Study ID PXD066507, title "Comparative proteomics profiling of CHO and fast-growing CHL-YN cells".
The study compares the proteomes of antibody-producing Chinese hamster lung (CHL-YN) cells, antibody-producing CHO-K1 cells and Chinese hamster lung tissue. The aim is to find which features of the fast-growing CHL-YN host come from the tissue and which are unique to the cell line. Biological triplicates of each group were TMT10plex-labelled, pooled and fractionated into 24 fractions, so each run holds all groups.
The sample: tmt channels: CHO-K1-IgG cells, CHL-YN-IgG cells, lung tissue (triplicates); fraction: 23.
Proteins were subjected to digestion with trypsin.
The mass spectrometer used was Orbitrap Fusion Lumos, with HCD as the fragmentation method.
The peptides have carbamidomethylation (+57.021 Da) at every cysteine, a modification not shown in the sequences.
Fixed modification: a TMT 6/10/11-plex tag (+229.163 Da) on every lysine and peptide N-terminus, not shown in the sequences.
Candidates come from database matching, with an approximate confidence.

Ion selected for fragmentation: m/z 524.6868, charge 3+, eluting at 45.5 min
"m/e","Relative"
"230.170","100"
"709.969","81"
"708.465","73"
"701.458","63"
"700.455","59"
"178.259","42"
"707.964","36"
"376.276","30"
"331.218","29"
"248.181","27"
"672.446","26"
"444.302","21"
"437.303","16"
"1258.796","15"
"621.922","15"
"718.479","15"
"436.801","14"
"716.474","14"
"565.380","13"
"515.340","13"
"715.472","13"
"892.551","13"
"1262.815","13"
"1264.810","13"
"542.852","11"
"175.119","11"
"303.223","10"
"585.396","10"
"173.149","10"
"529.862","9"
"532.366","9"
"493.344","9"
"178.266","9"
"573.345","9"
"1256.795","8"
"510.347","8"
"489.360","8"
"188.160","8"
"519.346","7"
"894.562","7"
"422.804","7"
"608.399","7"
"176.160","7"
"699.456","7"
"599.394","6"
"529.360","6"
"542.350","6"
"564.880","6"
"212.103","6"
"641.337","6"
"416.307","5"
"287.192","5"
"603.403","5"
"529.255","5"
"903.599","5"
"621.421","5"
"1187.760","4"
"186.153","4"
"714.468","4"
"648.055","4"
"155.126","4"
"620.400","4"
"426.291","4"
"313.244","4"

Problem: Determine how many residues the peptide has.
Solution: Length: 8 residues.

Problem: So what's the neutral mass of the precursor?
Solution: It is 1571.039 Da, since (m/z − 1.00728) × 3 gives that value.

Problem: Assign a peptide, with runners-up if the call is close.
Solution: TLAKPNIK, probability 99%

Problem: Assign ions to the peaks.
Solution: intact tag = 230.170; a1 = 303.223; b1 = 331.218; y1 = 376.276; a2 = 416.307; b2-H2O = 426.291; b4²⁺ = 436.801; b2 = 444.302; y2 = 489.360; b3 = 515.340; y5²⁺ = 529.360; b6²⁺ = 542.350; y6²⁺ = 564.880; y3-H2O = 585.396; y3 = 603.403; y7²⁺ = 621.421; y4 = 700.455

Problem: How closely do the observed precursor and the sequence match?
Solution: That is an error of +0.4 ppm, since the calculated m/z is 524.6866.

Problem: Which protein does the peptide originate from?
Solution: Trifunctional enzyme subunit beta, mitochondrial (Hadhb, A0A8C2MCX5), residues 46 to 53.